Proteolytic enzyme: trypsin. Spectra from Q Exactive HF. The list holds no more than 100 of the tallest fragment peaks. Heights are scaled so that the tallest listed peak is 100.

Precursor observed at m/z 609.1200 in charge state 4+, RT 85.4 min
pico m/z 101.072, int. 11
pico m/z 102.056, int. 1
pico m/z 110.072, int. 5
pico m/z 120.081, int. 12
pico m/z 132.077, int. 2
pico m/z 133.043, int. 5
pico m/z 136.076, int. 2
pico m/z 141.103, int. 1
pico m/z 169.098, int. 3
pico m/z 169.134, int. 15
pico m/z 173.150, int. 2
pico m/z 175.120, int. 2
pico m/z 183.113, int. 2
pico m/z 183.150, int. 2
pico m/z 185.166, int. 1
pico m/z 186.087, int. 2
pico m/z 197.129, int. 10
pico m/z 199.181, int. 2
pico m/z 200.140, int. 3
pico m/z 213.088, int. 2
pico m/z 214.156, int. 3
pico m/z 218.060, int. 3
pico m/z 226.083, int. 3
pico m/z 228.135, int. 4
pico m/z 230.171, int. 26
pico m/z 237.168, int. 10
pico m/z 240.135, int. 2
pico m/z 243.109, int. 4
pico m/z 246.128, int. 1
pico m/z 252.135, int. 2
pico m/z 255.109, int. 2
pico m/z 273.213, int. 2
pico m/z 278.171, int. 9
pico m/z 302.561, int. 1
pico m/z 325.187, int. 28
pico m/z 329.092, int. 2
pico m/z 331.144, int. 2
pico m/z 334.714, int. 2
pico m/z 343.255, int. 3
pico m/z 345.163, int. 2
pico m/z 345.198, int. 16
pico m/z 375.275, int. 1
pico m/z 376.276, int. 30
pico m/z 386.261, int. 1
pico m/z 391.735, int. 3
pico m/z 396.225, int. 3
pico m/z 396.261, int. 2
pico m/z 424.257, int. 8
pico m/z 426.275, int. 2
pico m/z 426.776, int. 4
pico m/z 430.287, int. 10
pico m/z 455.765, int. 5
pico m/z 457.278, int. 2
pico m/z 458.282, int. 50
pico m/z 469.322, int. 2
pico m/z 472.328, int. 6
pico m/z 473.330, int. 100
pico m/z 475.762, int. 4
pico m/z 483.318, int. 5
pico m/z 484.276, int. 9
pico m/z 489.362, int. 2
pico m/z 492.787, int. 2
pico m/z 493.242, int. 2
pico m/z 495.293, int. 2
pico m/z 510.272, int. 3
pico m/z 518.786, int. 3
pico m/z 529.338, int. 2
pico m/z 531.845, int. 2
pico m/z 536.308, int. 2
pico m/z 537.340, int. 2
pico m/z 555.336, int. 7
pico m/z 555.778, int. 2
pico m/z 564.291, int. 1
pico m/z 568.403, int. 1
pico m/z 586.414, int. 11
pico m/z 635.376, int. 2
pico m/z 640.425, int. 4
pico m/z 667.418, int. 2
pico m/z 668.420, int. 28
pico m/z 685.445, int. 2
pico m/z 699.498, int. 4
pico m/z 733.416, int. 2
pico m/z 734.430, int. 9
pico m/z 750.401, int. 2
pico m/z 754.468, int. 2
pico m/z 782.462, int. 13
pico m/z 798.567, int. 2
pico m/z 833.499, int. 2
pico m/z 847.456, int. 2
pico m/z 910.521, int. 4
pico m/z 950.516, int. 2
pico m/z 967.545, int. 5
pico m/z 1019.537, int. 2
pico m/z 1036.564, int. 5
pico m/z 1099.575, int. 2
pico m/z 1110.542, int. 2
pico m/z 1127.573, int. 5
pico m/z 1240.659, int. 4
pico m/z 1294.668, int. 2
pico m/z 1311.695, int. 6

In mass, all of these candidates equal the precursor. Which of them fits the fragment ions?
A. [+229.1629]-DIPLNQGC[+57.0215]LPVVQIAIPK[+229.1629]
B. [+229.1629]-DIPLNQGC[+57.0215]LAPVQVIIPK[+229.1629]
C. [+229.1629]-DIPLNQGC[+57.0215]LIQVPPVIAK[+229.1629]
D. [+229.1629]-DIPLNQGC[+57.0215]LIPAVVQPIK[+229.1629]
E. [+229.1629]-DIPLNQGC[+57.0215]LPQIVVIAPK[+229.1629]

B

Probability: 0.90
Fragment assignments:
m/z 101.072: immonium Q
m/z 133.043: immonium C(cam)
m/z 141.103: int AP-CO
m/z 169.098: int AP
m/z 169.134: int PV-CO
m/z 186.087: int QG
m/z 197.129: int PV
m/z 200.140: int LN-CO
m/z 218.060: int GC[+57.0215]
m/z 228.135: int LN
m/z 230.171: intact tag
m/z 237.168: y2²⁺
m/z 243.109: int NQ
m/z 325.187: int PLN
m/z 331.144: int GC[+57.0215]L
m/z 345.163: int C[+57.0215]LA
m/z 345.198: b1
m/z 376.276: y1
m/z 396.225: int APVQ
m/z 424.257: int PVQV
m/z 430.287: a2
m/z 458.282: b2
m/z 473.330: y2
m/z 537.340: int PVQVI
m/z 555.336: b3
m/z 568.403: y3-H2O
m/z 586.414: y3
m/z 640.425: a4
m/z 668.420: b4
m/z 699.498: y4
m/z 754.468: a5
m/z 782.462: b5
m/z 798.567: y5
m/z 910.521: b6
m/z 950.516: b7-NH3
m/z 967.545: b7
m/z 1099.575: a8
m/z 1110.542: b8-NH3
m/z 1127.573: b8
m/z 1240.659: b9
m/z 1294.668: b10-NH3
m/z 1311.695: b10